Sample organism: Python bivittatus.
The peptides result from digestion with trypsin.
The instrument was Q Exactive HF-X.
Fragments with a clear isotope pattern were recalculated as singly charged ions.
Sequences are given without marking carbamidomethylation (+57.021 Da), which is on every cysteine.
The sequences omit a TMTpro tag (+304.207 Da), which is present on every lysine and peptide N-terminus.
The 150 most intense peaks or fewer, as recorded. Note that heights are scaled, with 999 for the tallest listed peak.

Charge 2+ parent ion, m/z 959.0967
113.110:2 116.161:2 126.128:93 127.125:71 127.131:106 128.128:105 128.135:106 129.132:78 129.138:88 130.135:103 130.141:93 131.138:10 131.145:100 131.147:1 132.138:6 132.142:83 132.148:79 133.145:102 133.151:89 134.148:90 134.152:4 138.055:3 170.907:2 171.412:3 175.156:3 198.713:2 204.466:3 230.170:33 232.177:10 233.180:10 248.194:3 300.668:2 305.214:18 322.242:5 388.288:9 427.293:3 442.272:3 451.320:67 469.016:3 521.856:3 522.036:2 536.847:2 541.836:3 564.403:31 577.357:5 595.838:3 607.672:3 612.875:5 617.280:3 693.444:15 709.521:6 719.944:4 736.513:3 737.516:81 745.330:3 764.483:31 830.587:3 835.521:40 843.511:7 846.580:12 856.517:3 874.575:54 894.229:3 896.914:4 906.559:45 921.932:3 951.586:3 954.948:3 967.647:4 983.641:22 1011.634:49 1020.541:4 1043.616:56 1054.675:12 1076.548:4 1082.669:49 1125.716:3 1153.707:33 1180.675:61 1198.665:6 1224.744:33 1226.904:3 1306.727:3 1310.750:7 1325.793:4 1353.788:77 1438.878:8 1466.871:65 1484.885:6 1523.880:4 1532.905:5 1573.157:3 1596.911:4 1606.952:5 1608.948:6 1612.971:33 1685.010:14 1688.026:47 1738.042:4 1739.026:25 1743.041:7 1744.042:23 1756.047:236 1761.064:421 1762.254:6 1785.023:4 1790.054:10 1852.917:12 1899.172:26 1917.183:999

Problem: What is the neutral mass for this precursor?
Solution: 1916.179 Da, found by subtracting 1.00728 from the m/z and multiplying the difference by 2.

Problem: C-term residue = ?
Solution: Lysine (K)

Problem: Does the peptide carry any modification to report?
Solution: The answer is no.

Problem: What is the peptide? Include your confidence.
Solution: KHHAAAEIK
Confidence: confident

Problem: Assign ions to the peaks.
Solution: 1917.183 precursor | 127.131 reporter ion | 128.135 reporter ion | 128.128 reporter ion | 130.135 reporter ion | 133.145 reporter ion | 131.145 reporter ion | 130.141 reporter ion | 126.128 reporter ion | 134.148 reporter ion | 133.151 reporter ion | 129.138 reporter ion | 132.142 reporter ion | 737.516 b1 | 132.148 reporter ion | 129.132 reporter ion | 1353.788 b7 | 127.125 reporter ion | 451.320 y1 | 1466.871 b8 | 1180.675 y8 | 1043.616 y7 | 874.575 b2 | 1082.669 b4 | 1011.634 b3 | 906.559 y6 | 835.521 y5 | 1153.707 b5 | 1224.744 b6 | 764.483 y4 | 564.403 y2 | 983.641 a3 | 305.214 cleaved tag | 693.444 y3 | 846.580 a2 | 1054.675 a4 | 131.138 reporter ion | 1438.878 a8 | 132.138 reporter ion | 709.521 a1 | 612.875 b6^2 | 577.357 b5^2 | 1325.793 a7 | 134.152 reporter ion | 1125.716 a5 | 541.836 b4^2 | 131.147 reporter ion

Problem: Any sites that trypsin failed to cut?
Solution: Cleavage did not occur after K1; the total is 1.

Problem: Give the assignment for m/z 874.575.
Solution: mz=874.575; ion=b2; description=the first 2 residues (KH), charge 1+